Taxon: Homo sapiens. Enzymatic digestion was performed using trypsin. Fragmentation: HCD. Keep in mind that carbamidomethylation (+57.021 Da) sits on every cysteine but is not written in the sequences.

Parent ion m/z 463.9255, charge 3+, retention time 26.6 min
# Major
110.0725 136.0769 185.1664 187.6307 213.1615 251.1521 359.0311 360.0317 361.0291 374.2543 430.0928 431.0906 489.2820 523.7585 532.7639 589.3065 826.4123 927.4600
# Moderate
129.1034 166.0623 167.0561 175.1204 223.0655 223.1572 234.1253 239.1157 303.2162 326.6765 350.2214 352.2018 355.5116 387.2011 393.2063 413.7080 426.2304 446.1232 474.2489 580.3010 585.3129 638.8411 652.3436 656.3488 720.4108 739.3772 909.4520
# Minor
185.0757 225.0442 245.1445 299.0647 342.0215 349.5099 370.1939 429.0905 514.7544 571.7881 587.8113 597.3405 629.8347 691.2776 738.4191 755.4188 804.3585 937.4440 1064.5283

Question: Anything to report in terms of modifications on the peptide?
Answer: No, none to report.

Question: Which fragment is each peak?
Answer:
imm(H): 110.0725
imm(Y): 136.0769
y(1): 175.1204
a(2): 185.1664
y(3)^2+: 187.6307
b(2): 213.1615
int(LH-CO): 223.1572
int(HT): 239.1157
y(4)^2+: 245.1445
int(LH): 251.1521
y(2): 303.2162
y(5)^2+: 326.6765
int(VLH): 350.2214
int(LHT): 352.2018
y(9)^3+: 355.5116
y(6)^2+: 370.1939
y(3): 374.2543
y(10)^3+: 393.2063
y(7)^2+: 413.7080
y(11)^3+: 426.2304
y(4): 489.2820
y(9)-H2O^2+: 523.7585
y(9)^2+: 532.7639
y(10)-H2O^2+: 580.3010
y(10)^2+: 589.3065
y(11)-H2O^2+: 629.8347
y(11)^2+: 638.8411
y(5): 652.3436
b(7)-H2O: 720.4108
b(7): 738.4191
y(6): 739.3772
y(7): 826.4123
y(8)-H2O: 909.4520
y(8): 927.4600
y(9): 1064.5283

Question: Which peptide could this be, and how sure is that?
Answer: LVLHTSSYDAKR
Confidence: near certain, 99%
Also possible: none close